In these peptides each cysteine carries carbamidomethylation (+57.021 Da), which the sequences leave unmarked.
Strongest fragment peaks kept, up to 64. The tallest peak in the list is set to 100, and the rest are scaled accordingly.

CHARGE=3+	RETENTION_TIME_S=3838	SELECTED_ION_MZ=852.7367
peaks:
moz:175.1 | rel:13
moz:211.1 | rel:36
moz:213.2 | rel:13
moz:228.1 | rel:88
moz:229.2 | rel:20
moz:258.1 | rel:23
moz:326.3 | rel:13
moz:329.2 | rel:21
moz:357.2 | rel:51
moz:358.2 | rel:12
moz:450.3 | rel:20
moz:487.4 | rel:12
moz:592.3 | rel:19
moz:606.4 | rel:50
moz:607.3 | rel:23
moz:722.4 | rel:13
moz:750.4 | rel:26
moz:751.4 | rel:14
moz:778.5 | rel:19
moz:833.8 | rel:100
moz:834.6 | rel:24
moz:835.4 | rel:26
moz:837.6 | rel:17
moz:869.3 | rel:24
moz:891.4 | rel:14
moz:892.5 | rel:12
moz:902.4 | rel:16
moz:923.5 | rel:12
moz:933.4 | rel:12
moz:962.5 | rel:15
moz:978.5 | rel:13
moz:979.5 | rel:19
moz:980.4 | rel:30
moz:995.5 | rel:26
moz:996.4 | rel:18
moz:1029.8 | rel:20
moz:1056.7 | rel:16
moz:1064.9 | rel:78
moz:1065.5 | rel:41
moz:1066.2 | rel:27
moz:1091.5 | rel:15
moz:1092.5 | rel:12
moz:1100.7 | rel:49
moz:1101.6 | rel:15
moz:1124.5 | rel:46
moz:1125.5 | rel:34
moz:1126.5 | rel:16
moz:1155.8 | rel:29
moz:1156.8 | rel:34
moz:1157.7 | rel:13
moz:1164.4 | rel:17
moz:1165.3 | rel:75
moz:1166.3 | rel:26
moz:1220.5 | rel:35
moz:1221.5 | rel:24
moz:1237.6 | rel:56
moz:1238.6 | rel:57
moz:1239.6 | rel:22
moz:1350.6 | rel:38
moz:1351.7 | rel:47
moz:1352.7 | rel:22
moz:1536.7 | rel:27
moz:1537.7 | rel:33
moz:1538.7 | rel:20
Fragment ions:
m/z 175.1: y1 +R
m/z 450.3: y3 +FQ
m/z 606.4: y5 +GV
m/z 835.4: y7 +ND
m/z 995.5: y8 +C
m/z 1124.5: y9 +E
m/z 1237.6: y10 +I
m/z 1350.6: y11 +I
m/z 1536.7: y12 +W
m/z 837.6: y13++ +H
m/z 1064.9: y17++
m/z 1164.4: y19++ +EA
m/z 228.1: b2 +VQ
m/z 357.2: b3 +E
m/z 978.5: y8-NH3
m/z 211.1: b2-NH3
m/z 329.2: a3
m/z 358.2: b3 isotope
m/z 607.3: y5 isotope
m/z 996.4: y8 isotope
m/z 1125.5: y9 isotope
Potential peptides:
- VQEAPIDEHWIIECNDGVFQR at M+1 (35%)
- VQEAPIDEHWIIECN[+0.9840]DGVFQR (5%)
The 1 Da shift has two readings: isotope or deamidation.
Measured neutral mass: 2555.188 Da (M+1 peak)

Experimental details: Organism: Homo sapiens. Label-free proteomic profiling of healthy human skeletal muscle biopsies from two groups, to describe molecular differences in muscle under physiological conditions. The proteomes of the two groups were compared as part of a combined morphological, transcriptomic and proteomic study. Sample conditions: material: skeletal muscle biopsy; clinical group: healthy (no neuromuscular disorder); extract: whole tissue protein lysate, tryptic digest. For digestion, trypsin was used. MS instrument: Orbitrap Fusion Lumos | fragmentation: HCD. Fragment masses are of low resolution, good to about 0.5 m/z.